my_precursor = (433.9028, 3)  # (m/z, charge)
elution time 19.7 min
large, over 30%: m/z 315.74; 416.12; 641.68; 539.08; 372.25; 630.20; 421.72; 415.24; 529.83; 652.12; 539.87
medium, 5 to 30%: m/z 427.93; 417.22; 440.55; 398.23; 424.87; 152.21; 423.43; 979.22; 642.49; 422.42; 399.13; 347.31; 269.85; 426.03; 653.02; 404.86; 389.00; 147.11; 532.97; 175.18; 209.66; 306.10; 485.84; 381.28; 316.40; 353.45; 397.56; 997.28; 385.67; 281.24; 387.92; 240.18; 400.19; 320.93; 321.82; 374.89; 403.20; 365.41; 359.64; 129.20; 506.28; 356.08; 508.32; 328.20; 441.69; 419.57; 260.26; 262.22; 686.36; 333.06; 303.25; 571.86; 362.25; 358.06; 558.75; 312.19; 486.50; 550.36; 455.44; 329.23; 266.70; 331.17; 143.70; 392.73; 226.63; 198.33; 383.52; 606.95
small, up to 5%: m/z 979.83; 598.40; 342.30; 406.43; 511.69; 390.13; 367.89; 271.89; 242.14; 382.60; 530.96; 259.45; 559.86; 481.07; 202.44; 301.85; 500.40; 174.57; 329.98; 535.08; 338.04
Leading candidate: QLSEVLPDDKR
How sure: very high
Modified residues: none
Mass error: +2.7 ppm
Share of listed intensity explained: 28%
From protein: ATP-binding cassette subfamily F protein uup (C8U37_1084, A0A2T5IKT8)
Position in protein: 389-399
Observed mass: 1298.687 Da
Residues whose order the peaks leave open: Q1-L2, P7-D8
Identified fragments:
152.21  y2++
175.18  y1+
209.66  y3++
242.14  b2+
303.25  y2+
312.19  b3-NH3+
315.74  y5++
372.25  y6++
421.72  y7++
427.93  precursor-H2O+++
486.50  y8++
529.83  y9++
630.20  y5+

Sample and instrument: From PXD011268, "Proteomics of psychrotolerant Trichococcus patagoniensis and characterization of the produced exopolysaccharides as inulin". Sample source (organism): Trichococcus patagoniensis. The sample: strain: DSM 18806T; material: cells; treatment: growth at 30 °C; extract: French press lysate, in-gel tryptic digest; fraction: gel slice a. Protease: trypsin. Spectra from LTQ Orbitrap, fragmentation method CID. Expect fragment mass errors of up to 0.5 m/z.